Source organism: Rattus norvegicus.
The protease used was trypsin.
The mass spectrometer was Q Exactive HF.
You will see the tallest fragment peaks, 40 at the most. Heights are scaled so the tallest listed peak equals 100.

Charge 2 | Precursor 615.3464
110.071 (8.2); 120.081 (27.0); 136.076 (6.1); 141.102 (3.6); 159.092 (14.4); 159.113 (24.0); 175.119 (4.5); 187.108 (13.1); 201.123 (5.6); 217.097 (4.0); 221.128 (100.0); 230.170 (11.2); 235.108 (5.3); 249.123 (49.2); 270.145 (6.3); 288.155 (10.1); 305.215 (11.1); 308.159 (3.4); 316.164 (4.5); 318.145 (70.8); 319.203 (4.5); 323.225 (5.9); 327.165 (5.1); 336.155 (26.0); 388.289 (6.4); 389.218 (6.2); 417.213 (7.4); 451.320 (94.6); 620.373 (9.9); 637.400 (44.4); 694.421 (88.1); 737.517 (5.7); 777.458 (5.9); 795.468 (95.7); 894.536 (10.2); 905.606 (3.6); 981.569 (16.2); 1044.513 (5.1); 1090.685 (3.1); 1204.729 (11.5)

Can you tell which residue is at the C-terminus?
Lysine [K].

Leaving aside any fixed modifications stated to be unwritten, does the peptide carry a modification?
Yes. Modification entry: a TMTpro tag on K8.

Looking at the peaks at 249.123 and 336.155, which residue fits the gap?
Spacing 87.032 -> serine (S), residue mass 87.032.

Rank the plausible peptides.
TFSVTGWK(+304.21) [0.99]

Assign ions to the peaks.
ion	m/z
Imm-F	120.081
Imm-W	159.092
internal SV-CO	159.113
internal SV	187.108
internal VT	201.123
internal FS-H2O	217.097
a(2)	221.128
internal FS	235.108
b(2)	249.123
internal SVT-H2O	270.145
internal SVT	288.155
cleaved tag	305.215
a(3)	308.159
b(3)-H2O	318.145
b(3)	336.155
b(4)-H2O	417.213
y(1)	451.320
y(2)-NH3	620.373
y(2)	637.400
y(3)	694.421
y(4)-H2O	777.458
y(4)	795.468
y(5)	894.536
y(6)	981.569

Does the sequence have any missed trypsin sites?
Missed sites: 0.

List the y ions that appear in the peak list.
y1, y2, y3, y4, y5 and y6.